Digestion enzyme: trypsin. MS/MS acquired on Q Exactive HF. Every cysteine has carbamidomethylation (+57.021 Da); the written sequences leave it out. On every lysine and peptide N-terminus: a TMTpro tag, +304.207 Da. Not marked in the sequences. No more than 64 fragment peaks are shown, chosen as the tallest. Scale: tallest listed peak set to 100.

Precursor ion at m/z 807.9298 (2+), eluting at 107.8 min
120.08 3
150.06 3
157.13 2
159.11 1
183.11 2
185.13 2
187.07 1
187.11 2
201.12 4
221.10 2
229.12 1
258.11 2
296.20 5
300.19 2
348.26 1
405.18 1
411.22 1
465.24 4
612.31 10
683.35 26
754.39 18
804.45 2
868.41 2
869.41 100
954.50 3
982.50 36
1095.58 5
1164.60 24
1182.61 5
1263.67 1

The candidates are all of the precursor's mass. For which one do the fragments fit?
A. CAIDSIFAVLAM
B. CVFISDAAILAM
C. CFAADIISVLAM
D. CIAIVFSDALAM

Selected: C, CFAADIISVLAM. b and y ions that find a matching peak: 4 for A, 3 for B, 10 for C and 3 for D.

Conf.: near certain
Interpreted peaks: 120.08 = Imm-F; 150.06 = y1; 157.13 = int. LA-CO; 159.11 = int. SV-CO; 183.11 = int. IS-H2O; 185.13 = int. LA; 187.07 = int. AD; 187.11 = int. SV; 201.12 = int. IS; 221.10 = y2; 229.12 = int. DI; 258.11 = int. AAD; 300.19 = int. ISV; 405.18 = int. FAAD; 465.24 = b1; 612.31 = b2; 683.35 = b3; 754.39 = b4; 869.41 = b5; 954.50 = a6; 982.50 = b6; 1095.58 = b7; 1164.60 = b8-H2O; 1182.61 = b8; 1263.67 = b9-H2O